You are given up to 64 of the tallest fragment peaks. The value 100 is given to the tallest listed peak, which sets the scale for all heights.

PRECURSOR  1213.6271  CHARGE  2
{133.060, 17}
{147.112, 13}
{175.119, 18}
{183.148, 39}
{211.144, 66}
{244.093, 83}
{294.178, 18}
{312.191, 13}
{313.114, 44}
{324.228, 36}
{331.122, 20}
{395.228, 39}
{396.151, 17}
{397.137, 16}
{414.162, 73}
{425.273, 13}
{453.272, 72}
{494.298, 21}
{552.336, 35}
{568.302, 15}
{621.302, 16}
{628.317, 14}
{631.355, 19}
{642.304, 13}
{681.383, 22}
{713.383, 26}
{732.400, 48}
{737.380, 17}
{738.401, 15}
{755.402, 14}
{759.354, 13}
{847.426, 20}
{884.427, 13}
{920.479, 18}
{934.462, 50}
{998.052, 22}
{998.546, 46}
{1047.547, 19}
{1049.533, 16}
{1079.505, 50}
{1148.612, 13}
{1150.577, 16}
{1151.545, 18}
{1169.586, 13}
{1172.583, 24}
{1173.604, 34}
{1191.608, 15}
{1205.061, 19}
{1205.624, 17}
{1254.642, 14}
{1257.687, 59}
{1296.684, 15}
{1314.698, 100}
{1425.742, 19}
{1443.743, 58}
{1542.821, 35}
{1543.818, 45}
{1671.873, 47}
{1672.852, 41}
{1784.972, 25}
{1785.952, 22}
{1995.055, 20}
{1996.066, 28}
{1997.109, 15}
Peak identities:
147.112	y(1)+ +K
294.178	y(2)+ +F
395.228	y(3)+ +T
494.298	y(4)+ +V
631.355	y(5)+ +H
732.400	y(6)+ +T
847.426	y(7)+ +D
934.462	y(8)+ +S
1047.547	y(9)+ +L
1257.687	y(11)+ +PL
1314.698	y(12)+ +G
1443.743	y(13)+ +E
1542.821	y(14)+ +V
1671.873	y(15)+ +E
1784.972	y(16)+ +I
1995.055	y(18)+ +PI
998.052	y(18)++
244.093	b(2)+ +DQ
331.122	b(3)+ +S
642.304	b(6)+ +TPI
755.402	b(7)+ +I
884.427	b(8)+ +E
1169.586	b(11)+ +VEG
1296.684	y(12)-H2O+
1425.742	y(13)-H2O+
713.383	y(13)-H2O++
313.114	b(3)-H2O+
414.162	b(4)-H2O+
737.380	b(7)-H2O+
1151.545	b(11)-H2O+
183.148	int. PI-CO
211.144	int. PI
312.191	int. TPI
324.228	int. PII
425.273	int. TPII
453.272	int. PIIE
552.336	int. PIIEV
681.383	int. PIIEVE
998.546	y(18)++ isotope
1543.818	y(14)+ isotope
1996.066	y(18)+ isotope
Peptide: DQSTPIIEVEGPLLSDTHVTFK (very high, 99%)
Modifications: none; Mass error: +0.8 ppm; Bonds covered: 18 of 21; Precursor neutral mass: 2425.240 Da; Order not fixed by the main ion series: D1-Q2, P5-I6, P12-L13

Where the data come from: Conditions of this sample: run type: standard. The technique used to fragment the peptides was HCD. Sample: chemically synthesised peptides.